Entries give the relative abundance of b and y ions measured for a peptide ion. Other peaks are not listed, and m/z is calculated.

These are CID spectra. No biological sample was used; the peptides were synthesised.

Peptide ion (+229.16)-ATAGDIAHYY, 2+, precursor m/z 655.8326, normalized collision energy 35
BEGIN PEAKS
301.207   50 "b1+"
345.145   40 "y2+"
482.203   110 "y3+"
483.764   1000 "b8++"
553.241   30 "y4+"
565.296   710 "b9++"
645.341   190 "b5+"
666.325   60 "y5+"
758.425   100 "b6+"
829.462   600 "b7+"
966.521   90 "b8+"
END PEAKS

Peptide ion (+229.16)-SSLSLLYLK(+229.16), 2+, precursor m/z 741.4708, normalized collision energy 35
BEGIN PEAKS
317.202   130 "b1+"
376.276   710 "y1+"
404.234   250 "b2+"
489.360   760 "y2+"
517.318   320 "b3+"
604.350   510 "b4+"
652.423   1000 "y3+"
717.434   720 "b5+"
765.507   670 "y4+"
830.518   970 "b6+"
878.591   320 "y5+"
965.623   650 "y6+"
993.582   660 "b7+"
1078.707   200 "y7+"
1106.666   370 "b8+"
1165.739   210 "y8+"
END PEAKS

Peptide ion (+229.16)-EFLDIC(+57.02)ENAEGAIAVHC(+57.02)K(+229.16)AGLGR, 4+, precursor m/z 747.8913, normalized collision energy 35
BEGIN PEAKS
345.224   14 "y3+"
359.213   29 "b1+"
376.548   186 "y8+++"
402.246   29 "y4+"
409.571   14 "y9+++"
415.774   57 "y6++"
433.250   71 "y10+++"
470.945   71 "y11+++"
473.283   86 "y5+"
494.624   43 "y12+++"
495.789   86 "y7++"
506.281   86 "b2+"
513.631   186 "y13+++"
556.645   71 "y14+++"
564.319   214 "y8++"
580.324   43 "y15+++"
613.853   171 "y9++"
618.339   186 "y16+++"
619.365   200 "b3+"
649.372   529 "y10++"
705.914   529 "y11++"
714.696   200 "y18+++"
734.392   700 "b4+"
741.432   214 "y12++"
752.391   29 "y19+++"
769.943   686 "y13++"
790.733   114 "y20+++"
828.428   86 "y21+++"
830.541   29 "y6+"
834.464   1000 "y14++"
839.427   129 "b18+++"
847.476   571 "b5+"
863.107   57 "b19+++"
869.983   428 "y15++"
877.451   86 "y22+++"
919.808   129 "b21+++"
927.004   414 "y16++"
938.815   114 "b22+++"
990.572   29 "y7+"
991.526   214 "y17++"
1007.507   171 "b6+"
1071.541   114 "y18++"
1127.630   29 "y8+"
1136.550   100 "b7+"
1250.592   43 "b8+"
1321.630   29 "b9+"
1322.667   29 "b20++"
1450.672   29 "b10+"
END PEAKS